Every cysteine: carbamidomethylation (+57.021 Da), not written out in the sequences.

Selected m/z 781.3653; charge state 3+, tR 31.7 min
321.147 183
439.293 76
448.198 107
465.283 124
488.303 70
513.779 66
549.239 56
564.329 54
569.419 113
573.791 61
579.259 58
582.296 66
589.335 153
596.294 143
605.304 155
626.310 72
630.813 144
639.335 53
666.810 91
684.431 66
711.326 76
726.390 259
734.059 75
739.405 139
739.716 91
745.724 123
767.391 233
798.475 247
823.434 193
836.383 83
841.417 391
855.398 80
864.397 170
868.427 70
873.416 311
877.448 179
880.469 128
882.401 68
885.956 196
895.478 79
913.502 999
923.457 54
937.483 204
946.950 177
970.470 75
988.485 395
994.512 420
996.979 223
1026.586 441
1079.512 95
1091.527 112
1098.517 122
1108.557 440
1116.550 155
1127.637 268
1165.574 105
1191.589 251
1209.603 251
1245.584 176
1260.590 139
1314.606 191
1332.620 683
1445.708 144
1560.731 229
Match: GAGYTFGQDISEQFN(+0.98)HTNNLK
Confidence in the match: near certain
Runners-up: none
Formula: C102H148N28O36 | Theoretical neutral mass: 2341.0611 Da | Matched intensity: 34% | Precursor neutral mass: 2341.074 Da | Residues the ladder does not order: G1-T5, G7-Q8, T17-K21
Fragment matches:
m/z 1332.620: y11
m/z 988.485: y8
m/z 841.417: y7
m/z 873.416: y15++
m/z 726.390: y6
m/z 1560.731: y13
m/z 1314.606: y11-H2O
m/z 946.950: y16++
m/z 1245.584: y10
m/z 864.397: y15-H2O++
m/z 1116.550: y9
m/z 589.335: y5
m/z 1445.708: y12
m/z 1098.517: y9-H2O
m/z 666.810: y11++
m/z 836.383: y14-NH3++
m/z 970.470: y8-H2O
m/z 579.259: b6-H2O

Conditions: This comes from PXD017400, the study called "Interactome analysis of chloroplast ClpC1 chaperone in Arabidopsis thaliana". Derived from Arabidopsis thaliana. Sample details: material: rosette leaf, StrepTactin affinity eluate. The proteins had been digested by trypsin. Instrument = Q Exactive.